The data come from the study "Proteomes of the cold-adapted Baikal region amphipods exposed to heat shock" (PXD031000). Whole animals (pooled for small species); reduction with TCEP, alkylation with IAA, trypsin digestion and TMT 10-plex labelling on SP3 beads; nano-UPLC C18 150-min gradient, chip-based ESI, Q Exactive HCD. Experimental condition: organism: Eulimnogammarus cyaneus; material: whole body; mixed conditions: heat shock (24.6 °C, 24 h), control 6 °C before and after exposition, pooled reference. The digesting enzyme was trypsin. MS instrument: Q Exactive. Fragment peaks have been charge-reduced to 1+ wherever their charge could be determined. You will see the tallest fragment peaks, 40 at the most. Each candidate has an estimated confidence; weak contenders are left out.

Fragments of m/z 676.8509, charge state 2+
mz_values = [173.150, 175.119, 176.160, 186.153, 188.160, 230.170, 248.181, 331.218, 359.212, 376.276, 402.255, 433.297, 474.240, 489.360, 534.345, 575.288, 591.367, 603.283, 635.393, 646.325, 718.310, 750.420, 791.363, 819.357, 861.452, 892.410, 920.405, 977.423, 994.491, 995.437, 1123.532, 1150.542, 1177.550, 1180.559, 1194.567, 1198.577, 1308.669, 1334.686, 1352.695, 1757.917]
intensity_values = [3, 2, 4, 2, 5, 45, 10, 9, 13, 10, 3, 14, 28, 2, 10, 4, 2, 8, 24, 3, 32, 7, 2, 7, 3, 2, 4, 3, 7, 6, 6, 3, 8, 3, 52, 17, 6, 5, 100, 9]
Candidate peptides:
#1 (tmt)-EDEDTTGK(tmt)	secure, 99%
Mods: a TMT 6/10/11-plex tag on the N-terminus and a TMT 6/10/11-plex tag on K8 | Explained intensity: 68% | Precursor neutral mass: 1351.687 Da | Termini: one end was not made by the enzyme | Order not shown by the fragments: none
Peak annotations:
mz,ion
230.170,tag ion
331.218,a_1
359.212,b_1
376.276,y_1
433.297,y_2
474.240,b_2
534.345,y_3
575.288,a_3
603.283,b_3
635.393,y_4
718.310,b_4
750.420,y_5
791.363,a_5
819.357,b_5
861.452,y_6-H2O
892.410,a_6
920.405,b_6
977.423,b_7
994.491,y_7
1352.695,precursor